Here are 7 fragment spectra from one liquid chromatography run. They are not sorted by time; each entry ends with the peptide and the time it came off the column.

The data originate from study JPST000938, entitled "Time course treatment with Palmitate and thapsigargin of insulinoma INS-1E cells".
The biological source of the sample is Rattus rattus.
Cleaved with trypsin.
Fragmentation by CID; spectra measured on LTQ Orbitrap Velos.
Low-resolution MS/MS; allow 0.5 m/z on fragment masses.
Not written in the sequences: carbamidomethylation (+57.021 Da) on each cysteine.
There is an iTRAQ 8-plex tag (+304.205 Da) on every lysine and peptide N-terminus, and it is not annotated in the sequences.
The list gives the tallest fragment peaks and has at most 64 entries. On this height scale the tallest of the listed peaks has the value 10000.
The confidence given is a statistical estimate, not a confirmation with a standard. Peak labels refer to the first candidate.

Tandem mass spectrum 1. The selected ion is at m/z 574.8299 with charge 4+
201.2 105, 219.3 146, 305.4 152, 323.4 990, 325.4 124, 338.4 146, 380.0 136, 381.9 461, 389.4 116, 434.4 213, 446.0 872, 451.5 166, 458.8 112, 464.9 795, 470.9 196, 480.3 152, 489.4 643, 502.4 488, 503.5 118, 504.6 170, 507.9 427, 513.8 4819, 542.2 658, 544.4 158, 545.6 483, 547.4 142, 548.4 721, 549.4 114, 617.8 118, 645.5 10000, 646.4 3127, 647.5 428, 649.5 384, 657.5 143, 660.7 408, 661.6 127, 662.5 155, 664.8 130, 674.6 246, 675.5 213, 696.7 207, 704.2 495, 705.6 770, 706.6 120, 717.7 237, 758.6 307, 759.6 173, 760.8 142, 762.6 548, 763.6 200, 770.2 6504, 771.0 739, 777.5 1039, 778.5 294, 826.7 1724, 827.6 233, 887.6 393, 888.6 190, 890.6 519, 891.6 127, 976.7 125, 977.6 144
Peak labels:
645.5 y5
770.2 b8++
646.4 y5 iso1
826.7 b9++
777.5 b4
323.4 y5++
446.0 b5++
705.6 b7++
548.4 y4
890.6 b5
704.2 y9++
660.7 y8++
887.6 y7
758.6 y6
778.5 b4 iso1
434.4 b1
888.6 y7 iso1
759.6 y6 iso1
891.6 b5 iso1
549.4 y4 iso1
Plausible peptides:
1. ELDDLSKELPPYLR (confidence 0.99)
Elution time: 74.2 minutes

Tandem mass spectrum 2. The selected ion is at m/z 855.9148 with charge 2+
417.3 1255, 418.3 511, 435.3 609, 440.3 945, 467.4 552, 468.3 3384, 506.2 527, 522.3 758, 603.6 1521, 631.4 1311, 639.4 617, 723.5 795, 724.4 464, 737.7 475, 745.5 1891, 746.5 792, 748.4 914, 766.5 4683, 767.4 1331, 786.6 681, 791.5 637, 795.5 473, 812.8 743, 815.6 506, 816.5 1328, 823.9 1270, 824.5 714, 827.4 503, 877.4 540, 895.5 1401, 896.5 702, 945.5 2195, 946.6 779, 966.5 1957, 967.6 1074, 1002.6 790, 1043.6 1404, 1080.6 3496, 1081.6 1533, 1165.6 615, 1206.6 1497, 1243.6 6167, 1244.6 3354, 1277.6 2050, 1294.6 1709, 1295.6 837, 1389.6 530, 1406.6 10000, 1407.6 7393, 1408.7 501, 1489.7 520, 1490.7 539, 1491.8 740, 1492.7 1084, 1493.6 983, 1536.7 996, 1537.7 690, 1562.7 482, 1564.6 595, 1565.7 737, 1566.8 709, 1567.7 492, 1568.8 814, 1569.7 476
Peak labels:
1243.6 y10
766.5 y6
1080.6 y9
468.3 b1
1244.6 y10 iso1
945.5 b5
1277.6 b8-NH3
966.5 y8
745.5 b3
1294.6 b8
1081.6 y9 iso1
895.5 y7
767.4 y6 iso1
816.5 b4
631.4 b2
417.3 y3
967.6 y8 iso1
1536.7 b10
440.3 a1
748.4 y6-H2O
1295.6 b8 iso1
746.5 b3 iso1
1002.6 b6
946.6 b5 iso1
896.5 y7 iso1
1537.7 b10 iso1
1165.6 b7
877.4 y7-H2O
Plausible peptides:
1. YYNAEGYELER (confidence 0.99)
Elution time: 53.3 minutes

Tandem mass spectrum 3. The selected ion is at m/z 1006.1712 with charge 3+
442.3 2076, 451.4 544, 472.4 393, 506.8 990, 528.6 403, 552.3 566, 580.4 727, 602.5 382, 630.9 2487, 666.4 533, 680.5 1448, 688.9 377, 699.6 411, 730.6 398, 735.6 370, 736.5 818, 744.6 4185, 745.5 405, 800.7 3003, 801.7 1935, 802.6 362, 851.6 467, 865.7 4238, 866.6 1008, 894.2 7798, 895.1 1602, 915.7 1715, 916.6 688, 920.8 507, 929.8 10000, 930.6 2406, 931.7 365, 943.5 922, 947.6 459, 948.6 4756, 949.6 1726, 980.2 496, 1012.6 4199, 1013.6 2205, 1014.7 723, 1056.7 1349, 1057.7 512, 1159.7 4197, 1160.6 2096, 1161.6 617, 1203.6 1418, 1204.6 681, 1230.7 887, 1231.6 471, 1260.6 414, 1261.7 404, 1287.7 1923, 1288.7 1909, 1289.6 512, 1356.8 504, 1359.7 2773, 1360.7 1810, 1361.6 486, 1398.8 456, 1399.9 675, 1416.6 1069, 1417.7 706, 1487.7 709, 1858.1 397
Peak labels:
929.8 b14++
894.2 b13++
865.7 b12++
1012.6 y6
744.6 b10++
800.7 y4 or b11++
1359.7 b9
630.9 b8++
1013.6 y6 iso1
442.3 b1
1287.7 y9
1288.7 y9 iso1
1360.7 b9 iso1
915.7 y5
680.5 b9++
1203.6 b7
1056.7 b6
506.8 y6++
943.5 b5
1230.7 y8
580.4 y7++
1487.7 b10
916.6 y5 iso1
1204.6 b7 iso1
552.3 y2
451.4 y1
1057.7 b6 iso1
1231.6 y8 iso1
1398.8 y10-H2O
1260.6 b8
1261.7 b8 iso1
1858.1 b14
472.4 b5++
602.5 b7++
735.6 b10-H2O++
Plausible peptides:
1. HPCEDIFGVQLEGAFPDTM(ox)TK (confidence 0.99)
Elution time: 72.8 minutes

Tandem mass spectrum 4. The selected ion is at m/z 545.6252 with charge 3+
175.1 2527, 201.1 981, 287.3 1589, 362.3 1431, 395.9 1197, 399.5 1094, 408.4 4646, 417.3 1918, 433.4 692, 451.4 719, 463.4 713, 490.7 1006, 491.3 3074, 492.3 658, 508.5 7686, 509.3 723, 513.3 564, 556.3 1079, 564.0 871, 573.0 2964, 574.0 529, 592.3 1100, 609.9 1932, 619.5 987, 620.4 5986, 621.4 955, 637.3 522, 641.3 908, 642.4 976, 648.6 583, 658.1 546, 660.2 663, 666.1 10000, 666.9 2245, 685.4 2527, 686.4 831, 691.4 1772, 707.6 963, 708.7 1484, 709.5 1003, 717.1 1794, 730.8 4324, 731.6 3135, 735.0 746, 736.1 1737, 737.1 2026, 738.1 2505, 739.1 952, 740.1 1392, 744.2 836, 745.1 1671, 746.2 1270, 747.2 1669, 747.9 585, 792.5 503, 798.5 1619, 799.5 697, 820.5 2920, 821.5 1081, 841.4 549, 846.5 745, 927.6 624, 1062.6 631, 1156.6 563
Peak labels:
508.5 y8++
620.4 b3
408.4 y6++
730.8 b10++
491.3 b2
573.0 y9++
820.5 b5
175.1 y1
685.4 y5-NH3
609.9 b8++
417.3 y3
691.4 b4
798.5 y6-NH3
287.3 y4++
362.3 b1
592.3 a3
399.5 y6-H2O++
821.5 b5 iso1
621.4 b3 iso1
686.4 y5-NH3 iso1
463.4 a2
799.5 y6-NH3 iso1
492.3 b2 iso1
1062.6 b7
927.6 y7-NH3
637.3 y10++
Plausible peptides:
1. GEEAELERLER (confidence 0.99)
Elution time: 50.3 minutes

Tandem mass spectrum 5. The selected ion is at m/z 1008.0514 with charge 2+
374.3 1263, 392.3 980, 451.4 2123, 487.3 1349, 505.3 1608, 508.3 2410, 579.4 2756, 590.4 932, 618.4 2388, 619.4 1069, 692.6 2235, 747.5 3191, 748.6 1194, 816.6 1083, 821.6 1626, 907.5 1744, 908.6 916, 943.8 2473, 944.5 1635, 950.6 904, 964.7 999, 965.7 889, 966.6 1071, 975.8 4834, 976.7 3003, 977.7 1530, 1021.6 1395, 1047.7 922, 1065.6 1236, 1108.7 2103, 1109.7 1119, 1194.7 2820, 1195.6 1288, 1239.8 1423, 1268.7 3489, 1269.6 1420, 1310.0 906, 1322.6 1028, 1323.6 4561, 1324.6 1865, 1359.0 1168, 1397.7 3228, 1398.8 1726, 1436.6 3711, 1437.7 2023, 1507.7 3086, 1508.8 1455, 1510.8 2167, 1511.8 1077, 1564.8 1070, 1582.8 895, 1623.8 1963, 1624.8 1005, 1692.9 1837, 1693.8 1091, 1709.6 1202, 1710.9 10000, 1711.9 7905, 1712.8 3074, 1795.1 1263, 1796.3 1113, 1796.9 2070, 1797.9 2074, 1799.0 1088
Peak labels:
1323.6 b9
1436.6 b10
1268.7 y9
1397.7 y10
747.5 b4
1507.7 b11
1194.7 b8
579.4 y3
508.3 y2
618.4 b3
692.6 y4
1510.8 y11
451.4 y1
1108.7 y8
1437.7 b10 iso1
1623.8 y12
1324.6 b9 iso1
907.5 b5
1398.8 y10 iso1
821.6 y5
505.3 b2
1508.8 b11 iso1
1269.6 y9 iso1
1021.6 y7
487.3 b2-H2O
1195.6 b8 iso1
1065.6 b7
748.6 b4 iso1
1109.7 y8 iso1
1511.8 y11 iso1
1564.8 b12
619.4 b3 iso1
1624.8 y12 iso1
392.3 b1
590.4 a3
908.6 b5 iso1
950.6 y6
Plausible peptides:
1. SLLECSAEEIAGK (confidence 0.99)
Elution time: 68.1 minutes

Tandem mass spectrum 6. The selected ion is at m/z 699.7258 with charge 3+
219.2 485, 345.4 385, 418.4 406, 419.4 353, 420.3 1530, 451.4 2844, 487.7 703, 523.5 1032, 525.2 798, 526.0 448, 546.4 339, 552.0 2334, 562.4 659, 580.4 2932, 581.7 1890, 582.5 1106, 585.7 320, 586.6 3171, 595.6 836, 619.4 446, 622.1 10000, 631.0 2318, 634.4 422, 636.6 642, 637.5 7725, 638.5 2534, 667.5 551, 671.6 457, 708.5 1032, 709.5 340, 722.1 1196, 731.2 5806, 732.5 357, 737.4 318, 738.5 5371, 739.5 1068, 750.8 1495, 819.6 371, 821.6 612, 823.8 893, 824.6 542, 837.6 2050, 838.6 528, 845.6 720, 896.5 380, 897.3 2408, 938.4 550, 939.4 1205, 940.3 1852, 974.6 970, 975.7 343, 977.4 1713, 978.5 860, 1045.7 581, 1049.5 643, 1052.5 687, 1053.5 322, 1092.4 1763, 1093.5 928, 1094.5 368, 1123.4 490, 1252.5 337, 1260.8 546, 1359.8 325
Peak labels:
622.1 b10-H2O++
637.5 y3
731.2 b12++
738.5 y4
586.6 b9-H2O++
580.4 y2
451.4 y1
638.5 y3 iso1
552.0 b8++
631.0 b10++
837.6 y5
750.8 b13-H2O++
722.1 b12-H2O++
739.5 y4 iso1
523.5 b7++
974.6 b6
823.8 b14++
595.6 b9++
845.6 b5
1045.7 b7
1260.8 b10
838.6 y5 iso1
671.6 b11-H2O++
619.4 y3-H2O
418.4 b1
819.6 y5-H2O
732.5 b4
975.7 b6 iso1
546.4 b2
1359.8 b11
Plausible peptides:
1. LQEGLEAGSAVTGEK (confidence 0.99)
Elution time: 61.1 minutes

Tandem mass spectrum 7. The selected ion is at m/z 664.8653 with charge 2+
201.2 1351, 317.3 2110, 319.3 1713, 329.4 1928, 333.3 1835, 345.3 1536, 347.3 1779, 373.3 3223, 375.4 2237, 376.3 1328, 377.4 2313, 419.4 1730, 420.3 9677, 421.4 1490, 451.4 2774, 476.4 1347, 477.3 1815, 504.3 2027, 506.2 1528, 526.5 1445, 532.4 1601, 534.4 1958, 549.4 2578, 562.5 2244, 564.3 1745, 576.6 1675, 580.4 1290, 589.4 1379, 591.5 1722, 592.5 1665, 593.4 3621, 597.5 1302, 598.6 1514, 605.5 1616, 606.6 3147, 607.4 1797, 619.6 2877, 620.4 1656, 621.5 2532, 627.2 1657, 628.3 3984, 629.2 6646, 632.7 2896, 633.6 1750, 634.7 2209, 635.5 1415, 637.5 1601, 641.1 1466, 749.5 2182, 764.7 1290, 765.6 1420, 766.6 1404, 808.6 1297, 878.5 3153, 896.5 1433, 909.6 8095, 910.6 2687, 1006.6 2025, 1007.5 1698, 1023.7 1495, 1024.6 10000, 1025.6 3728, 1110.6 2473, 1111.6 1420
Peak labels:
420.3 b1
909.6 y6
878.5 b6
451.4 y1
910.6 y6 iso1
621.5 b4
749.5 b5
477.3 b2
564.3 b3
421.4 b1 iso1
765.6 y4
580.4 y2
Plausible peptides:
1. DGSGQEK (confidence 0.98)
Elution time: 10.2 minutes